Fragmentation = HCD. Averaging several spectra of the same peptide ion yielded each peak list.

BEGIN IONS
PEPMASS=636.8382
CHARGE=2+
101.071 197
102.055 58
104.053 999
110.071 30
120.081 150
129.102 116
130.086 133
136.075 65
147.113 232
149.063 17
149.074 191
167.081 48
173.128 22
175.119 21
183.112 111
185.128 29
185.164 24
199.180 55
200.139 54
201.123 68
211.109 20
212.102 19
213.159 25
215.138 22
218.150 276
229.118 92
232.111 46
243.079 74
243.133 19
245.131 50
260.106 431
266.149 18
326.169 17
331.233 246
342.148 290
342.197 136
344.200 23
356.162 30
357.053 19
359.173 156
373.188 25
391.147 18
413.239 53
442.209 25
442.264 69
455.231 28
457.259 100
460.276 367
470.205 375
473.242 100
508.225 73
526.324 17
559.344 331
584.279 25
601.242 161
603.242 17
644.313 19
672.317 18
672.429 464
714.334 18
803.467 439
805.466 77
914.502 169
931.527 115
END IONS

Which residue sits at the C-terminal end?
Lysine, i.e. K.

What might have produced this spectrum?
E[Glu->pyro-Glu]VMQMLVELAK (0.99)

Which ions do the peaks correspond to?
m/z 147.113: y1
m/z 218.150: y2
m/z 331.233: y3
m/z 460.276: y4
m/z 559.344: y5
m/z 672.429: y6
m/z 803.467: y7
m/z 931.527: y8
m/z 211.109: b2
m/z 342.148: b3
m/z 470.205: b4
m/z 601.242: b5
m/z 714.334: b6
m/z 129.102: y1-H2O
m/z 130.086: y1-NH3
m/z 200.139: y2-H2O
m/z 201.123: y2-NH3
m/z 442.264: y4-H2O
m/z 914.502: y8-NH3
m/z 457.259: y8-H2O 2+
m/z 183.112: a2
m/z 442.209: a4
m/z 185.128: internal-LA
m/z 185.164: internal-LV-CO
m/z 213.159: internal-LV
m/z 215.138: internal-EL-CO
m/z 229.118: internal-VE
m/z 232.111: internal-MQ-CO
m/z 243.133: internal-EL
m/z 245.131: internal-ML
m/z 260.106: internal-MQ
m/z 342.197: internal-LVE
m/z 344.200: internal-MLV
m/z 359.173: internal-VMQ
m/z 373.188: internal-QML
m/z 391.147: internal-MQM
m/z 413.239: internal-VELA
m/z 473.242: internal-MLVE
m/z 101.071: immonium Q
m/z 102.055: immonium E
m/z 104.053: immonium M

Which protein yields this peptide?
Glucose-6-phosphate isomerase (Gpi, P06745), residues 63 to 73.

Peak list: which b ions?
b2, b3, b4, b5 and b6.